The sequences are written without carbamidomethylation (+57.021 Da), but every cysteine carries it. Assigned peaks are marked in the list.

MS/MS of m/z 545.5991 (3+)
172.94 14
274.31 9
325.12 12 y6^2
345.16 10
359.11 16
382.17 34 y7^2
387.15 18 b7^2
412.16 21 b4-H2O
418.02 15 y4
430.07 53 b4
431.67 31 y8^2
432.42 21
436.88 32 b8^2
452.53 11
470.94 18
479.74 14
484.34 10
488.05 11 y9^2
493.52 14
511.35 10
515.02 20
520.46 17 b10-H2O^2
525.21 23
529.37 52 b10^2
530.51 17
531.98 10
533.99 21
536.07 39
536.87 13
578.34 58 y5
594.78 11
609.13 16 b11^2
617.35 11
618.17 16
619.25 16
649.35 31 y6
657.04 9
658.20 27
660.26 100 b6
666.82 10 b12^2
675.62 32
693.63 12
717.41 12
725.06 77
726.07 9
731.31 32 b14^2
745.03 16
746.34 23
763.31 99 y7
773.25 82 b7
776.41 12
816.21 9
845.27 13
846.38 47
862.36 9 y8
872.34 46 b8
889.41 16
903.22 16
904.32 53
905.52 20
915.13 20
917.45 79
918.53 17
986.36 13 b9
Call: SKDVTEIVNACDAGR (0.99)
Modified residues: only the fixed ones
Chemical formula: C65H111N21O26S
Calculated monoisotopic mass: 1633.7730 Da
Matched intensity: 48%

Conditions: Sample species: Akkermansia muciniphila ATCC BAA-835. The study asks whether Akkermansia muciniphila can grow on human milk and degrade human milk oligosaccharides using its mucin-degrading enzymes. Label-free proteomics compared cells grown in basal medium with purified mucin (15 h) against cells grown with 10% human milk (48 h), with 4 biological replicates each and each gel lane cut into three slices. Digested with trypsin. Mass spectrometer: LTQ Orbitrap. Fragmentation method: CID. Fragment m/z values are accurate only to about 0.5.